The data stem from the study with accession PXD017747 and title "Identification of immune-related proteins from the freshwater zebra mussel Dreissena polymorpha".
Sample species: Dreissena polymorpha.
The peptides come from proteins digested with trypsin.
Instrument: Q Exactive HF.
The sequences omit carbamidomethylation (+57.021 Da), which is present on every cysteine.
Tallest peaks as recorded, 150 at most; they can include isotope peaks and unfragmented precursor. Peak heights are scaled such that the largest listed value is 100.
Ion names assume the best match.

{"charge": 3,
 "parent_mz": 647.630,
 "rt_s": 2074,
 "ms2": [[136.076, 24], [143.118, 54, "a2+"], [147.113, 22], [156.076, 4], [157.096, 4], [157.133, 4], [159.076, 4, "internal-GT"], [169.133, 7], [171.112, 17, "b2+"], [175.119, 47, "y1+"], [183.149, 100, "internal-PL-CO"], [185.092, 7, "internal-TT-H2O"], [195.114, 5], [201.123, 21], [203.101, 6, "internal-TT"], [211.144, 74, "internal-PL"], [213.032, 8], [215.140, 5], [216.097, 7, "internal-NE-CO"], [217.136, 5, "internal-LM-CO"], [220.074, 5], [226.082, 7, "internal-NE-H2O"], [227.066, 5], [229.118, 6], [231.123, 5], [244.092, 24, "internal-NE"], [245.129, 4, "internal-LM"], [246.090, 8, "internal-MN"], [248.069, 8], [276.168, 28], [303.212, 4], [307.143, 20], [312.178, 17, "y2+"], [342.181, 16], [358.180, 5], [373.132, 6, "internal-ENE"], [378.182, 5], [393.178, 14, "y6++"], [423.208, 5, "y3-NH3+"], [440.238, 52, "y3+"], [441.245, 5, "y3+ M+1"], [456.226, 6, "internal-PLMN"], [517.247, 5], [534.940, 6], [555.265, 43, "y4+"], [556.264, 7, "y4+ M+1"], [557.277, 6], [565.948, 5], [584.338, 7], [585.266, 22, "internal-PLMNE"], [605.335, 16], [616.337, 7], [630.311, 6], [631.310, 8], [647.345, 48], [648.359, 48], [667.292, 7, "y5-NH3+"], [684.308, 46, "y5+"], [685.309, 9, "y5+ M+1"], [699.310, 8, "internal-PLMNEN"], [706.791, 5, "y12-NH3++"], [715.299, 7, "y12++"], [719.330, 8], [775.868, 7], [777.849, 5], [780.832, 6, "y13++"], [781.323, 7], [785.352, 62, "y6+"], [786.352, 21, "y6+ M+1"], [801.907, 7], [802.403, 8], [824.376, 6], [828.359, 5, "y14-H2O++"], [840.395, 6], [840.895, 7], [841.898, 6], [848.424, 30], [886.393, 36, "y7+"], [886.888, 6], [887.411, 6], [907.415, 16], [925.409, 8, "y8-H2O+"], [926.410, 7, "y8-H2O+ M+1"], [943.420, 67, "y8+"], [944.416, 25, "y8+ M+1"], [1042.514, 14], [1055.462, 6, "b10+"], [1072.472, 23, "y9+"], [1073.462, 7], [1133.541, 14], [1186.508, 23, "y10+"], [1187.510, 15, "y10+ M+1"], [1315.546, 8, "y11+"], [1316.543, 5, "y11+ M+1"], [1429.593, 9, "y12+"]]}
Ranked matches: {"AVPLMNENEGTTEDQHR": "very high, 99%"}
Molecular formula: C78H125N25O31S
Calculated mass: 1939.8694 Da
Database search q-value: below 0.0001
Source protein: 3-hydroxyacyl-CoA dehydrogenase type-2 (DPMN_000491, A0A9D4RRT7)
Position in protein: 135-151
Taxon: Dreissena polymorpha
Order not fixed by the main ion series: A1-V2, P3-L4